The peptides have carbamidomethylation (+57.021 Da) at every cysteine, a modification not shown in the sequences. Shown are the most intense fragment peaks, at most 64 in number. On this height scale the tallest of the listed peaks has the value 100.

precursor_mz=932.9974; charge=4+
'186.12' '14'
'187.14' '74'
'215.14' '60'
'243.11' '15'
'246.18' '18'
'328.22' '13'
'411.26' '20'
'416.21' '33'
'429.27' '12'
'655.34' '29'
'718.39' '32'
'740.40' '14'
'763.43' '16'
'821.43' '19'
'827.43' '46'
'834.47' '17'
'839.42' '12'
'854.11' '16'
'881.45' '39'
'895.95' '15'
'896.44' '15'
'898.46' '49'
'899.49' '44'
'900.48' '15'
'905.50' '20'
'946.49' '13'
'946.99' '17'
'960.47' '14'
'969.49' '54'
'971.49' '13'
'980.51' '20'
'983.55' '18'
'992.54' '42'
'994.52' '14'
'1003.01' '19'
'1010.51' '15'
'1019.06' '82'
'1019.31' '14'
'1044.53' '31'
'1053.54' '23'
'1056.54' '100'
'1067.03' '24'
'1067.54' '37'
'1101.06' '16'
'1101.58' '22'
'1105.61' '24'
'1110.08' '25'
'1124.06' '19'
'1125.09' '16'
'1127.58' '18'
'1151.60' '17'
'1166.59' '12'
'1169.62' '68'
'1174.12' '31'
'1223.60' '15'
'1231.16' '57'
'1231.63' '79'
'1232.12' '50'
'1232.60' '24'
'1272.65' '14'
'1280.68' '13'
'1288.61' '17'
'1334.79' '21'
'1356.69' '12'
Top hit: TLLTIENANRNDSGKYTLTIQNVLSAASM(ox)TFVVK
Estimated confidence: 99%
Modifications: oxidation on M29
Molecular formula: C162H270N44O54S
Calculated monoisotopic mass: 3727.9455 Da
Matched intensity: 56%
Backbone bonds with an ion: 17 of 33
Source protein: Titin (Ttn, A2ASS6)
Residues: 28029-28062
Taxon: Mus musculus
Order not shown by the fragments: T1-L2, I5-Y16, M29-V32, V33-K34
Assignments:
GK internal: 186.12
a2: 187.14
b2: 215.14
QN internal: 243.11
y2: 246.18
b3: 328.22
b4-H2O: 411.26
b4: 429.27
y6: 740.40
y7-CH4SO: 763.43
y7: 827.43
y8-CH4SO: 834.47
b23+++: 854.11
y8-NH3: 881.45
b16++: 895.95
y8: 898.46
y9-CH4SO: 905.50
b17++: 946.49
b17++ iso1: 946.99
y9: 969.49
y10-CH4SO: 992.54
b18-NH3++: 994.52
b18++: 1003.01
b19-H2O++: 1044.53
b19++: 1053.54
y10: 1056.54
b20-NH3++: 1101.58
b20++: 1110.08
y11-H2O: 1151.60
y11: 1169.62
b21++: 1174.12
b22++: 1231.16
b23++: 1280.68

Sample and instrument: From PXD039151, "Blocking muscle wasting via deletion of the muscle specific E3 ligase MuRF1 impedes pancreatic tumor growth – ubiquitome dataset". This sample is of Mus musculus origin. Conditions of this sample: material: tibialis anterior muscle (pooled); extract: diGly (K-ε-GG) ubiquitin remnant peptide enrichment. The proteins had been digested by trypsin. Setup: Orbitrap Fusion Lumos, HCD.